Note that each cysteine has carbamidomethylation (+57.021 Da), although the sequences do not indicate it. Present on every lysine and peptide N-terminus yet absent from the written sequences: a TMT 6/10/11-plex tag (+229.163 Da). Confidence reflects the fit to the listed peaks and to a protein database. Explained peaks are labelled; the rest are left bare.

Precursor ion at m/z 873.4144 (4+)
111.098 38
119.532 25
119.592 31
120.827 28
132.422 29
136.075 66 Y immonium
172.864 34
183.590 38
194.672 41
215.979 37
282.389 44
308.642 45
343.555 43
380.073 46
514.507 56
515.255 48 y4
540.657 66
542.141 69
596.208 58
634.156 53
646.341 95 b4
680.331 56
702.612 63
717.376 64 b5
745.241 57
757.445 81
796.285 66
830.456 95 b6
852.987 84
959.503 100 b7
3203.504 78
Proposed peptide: MAVDALEYDESAEDANPAGALEEILENPER
How sure: 60%
Observed mass: 3489.628 Da

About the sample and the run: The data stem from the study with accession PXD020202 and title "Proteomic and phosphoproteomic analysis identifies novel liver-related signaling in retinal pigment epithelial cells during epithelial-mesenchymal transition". The sample analysed here came from Homo sapiens. Conditions of this sample: strain: hiPSC-derived retinal pigment epithelium (from IMR-90 fibroblast iPSCs); material: cells. Protease for the digest: trypsin. The data come from Q Exactive. The peak lists were processed by MaxQuant, which moves fragments of known charge to their 1+ m/z.